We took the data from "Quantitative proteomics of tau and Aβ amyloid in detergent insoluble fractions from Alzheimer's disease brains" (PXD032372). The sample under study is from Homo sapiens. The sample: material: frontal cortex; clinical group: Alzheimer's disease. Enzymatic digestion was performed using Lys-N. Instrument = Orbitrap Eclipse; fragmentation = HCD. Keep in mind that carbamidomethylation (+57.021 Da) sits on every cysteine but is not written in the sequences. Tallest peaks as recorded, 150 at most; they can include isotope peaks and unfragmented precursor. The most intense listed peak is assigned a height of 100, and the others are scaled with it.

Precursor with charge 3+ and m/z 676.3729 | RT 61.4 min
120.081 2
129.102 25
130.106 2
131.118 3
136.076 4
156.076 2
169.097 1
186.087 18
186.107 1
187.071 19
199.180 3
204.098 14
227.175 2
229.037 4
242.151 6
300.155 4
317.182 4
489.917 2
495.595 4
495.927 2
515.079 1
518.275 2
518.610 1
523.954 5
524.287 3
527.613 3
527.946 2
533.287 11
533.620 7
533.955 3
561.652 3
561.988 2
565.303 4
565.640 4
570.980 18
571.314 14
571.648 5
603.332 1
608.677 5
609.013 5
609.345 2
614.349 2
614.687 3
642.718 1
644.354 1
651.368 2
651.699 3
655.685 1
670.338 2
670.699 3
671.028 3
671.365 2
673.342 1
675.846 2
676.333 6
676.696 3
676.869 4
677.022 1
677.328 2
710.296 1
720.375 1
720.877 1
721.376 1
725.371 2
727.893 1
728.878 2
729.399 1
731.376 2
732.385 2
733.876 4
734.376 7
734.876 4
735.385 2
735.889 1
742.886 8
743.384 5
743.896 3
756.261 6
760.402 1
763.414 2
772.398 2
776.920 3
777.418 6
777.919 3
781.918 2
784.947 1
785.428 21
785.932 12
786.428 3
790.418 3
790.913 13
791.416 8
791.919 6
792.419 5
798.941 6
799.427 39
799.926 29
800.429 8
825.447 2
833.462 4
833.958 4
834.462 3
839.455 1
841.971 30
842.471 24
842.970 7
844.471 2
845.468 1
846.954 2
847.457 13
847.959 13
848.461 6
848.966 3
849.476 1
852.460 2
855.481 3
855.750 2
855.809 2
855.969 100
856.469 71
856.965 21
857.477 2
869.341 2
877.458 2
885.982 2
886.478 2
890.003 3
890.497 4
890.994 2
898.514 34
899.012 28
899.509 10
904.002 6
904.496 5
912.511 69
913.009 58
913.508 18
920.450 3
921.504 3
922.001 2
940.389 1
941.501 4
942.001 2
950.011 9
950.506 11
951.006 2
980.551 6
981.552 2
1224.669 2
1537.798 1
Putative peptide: KGAPERILDRCSTILLQG (0.90)
Chemical formula: C86H151N27O27S; Monoisotopic mass: 2026.0993 Da; Protein match: Sodium/potassium-transporting ATPase subunit alpha-3 (ATP1A3, P13637); Residues the ladder does not order: P4-D9, R10-T13, Q17-G18
Fragment matches:
  204.10 y2 +QG
  317.18 y3 +L
  885.98 y15++
  921.50 y16++ +A
  950.01 y17++ +G
  980.55 b9
  742.89 b13++
  799.43 b14++ +I
  855.97 b15++ +L
  912.51 b16++ +L
  186.09 y2-H2O
  187.07 y2-NH3
  300.16 y3-NH3
  941.50 y17-NH3++
  169.10 b2-NH3
  120.08 b3-H2O++
  733.88 b13-H2O++
  734.38 b13-NH3++
  790.42 b14-H2O++
  790.91 b14-NH3++
  847.46 b15-NH3++
  904.00 b16-NH3++
  670.70 p-NH3+++
  199.18 internal IL-CO
  227.18 internal IL
  242.15 internal LQ
  671.03 p-NH3+++ isotope
  671.37 p-NH3+++ 2nd isotope
  734.88 b13-NH3++ isotope
  735.39 b13-NH3++ 2nd isotope
  735.89 b13-NH3++ 3rd isotope
  743.38 b13++ isotope
  791.42 b14-NH3++ isotope
  791.92 b14-NH3++ 2nd isotope
  792.42 b14-NH3++ 3rd isotope
  799.93 b14++ isotope
  800.43 b14++ 2nd isotope
  847.96 b15-NH3++ isotope
  848.46 b15-NH3++ 2nd isotope
  848.97 b15-NH3++ 3rd isotope
  856.47 b15++ isotope
  856.97 b15++ 2nd isotope
  886.48 y15++ isotope
  913.01 b16++ isotope
  913.51 b16++ 2nd isotope
  922.00 y16++ isotope
  942.00 y17-NH3++ isotope
  950.51 y17++ isotope
  951.01 y17++ 2nd isotope
  981.55 b9 isotope